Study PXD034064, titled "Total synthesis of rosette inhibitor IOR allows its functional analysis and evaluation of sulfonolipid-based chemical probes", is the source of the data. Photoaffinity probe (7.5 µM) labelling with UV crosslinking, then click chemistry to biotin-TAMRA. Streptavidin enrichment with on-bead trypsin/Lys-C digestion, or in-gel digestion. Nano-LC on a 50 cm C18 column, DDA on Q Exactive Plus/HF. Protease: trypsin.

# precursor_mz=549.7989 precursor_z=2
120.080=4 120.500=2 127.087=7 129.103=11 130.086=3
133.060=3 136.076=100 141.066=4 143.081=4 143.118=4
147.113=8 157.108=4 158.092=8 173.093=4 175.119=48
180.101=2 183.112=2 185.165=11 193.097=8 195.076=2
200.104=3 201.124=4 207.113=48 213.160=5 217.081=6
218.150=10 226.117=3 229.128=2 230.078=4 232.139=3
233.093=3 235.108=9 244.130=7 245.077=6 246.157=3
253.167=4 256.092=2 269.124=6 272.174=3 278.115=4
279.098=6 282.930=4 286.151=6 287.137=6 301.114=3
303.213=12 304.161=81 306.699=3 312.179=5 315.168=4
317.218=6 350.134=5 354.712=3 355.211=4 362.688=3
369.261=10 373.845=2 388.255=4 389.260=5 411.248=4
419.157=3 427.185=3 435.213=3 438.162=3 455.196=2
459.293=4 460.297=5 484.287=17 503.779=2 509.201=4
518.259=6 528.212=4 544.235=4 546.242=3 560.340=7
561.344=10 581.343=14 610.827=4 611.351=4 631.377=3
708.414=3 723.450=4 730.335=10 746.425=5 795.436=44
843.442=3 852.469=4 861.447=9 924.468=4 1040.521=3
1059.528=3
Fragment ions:
y1 +R	175.119
y2 +E	304.161
y4 +VD	518.259
y6 +PD	730.335
b2 +VL	213.160
b3 +R	369.261
b5 +PD	581.343
b7 +VD	795.436
y1-H2O	157.108
y1-NH3	158.092
y2-H2O	286.151
y2-NH3	287.137
y7-NH3^2+	435.213
a2	185.165
int(PDVD)	427.185
Peptide call: VLRPDVDER [95%]
Intensity explained: 35%; Cleavages seen: 5 of 8; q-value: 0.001; Organism: Salpingoeca rosetta; Order not fixed by the main ion series: V1-L2, P4-D5, V6-D7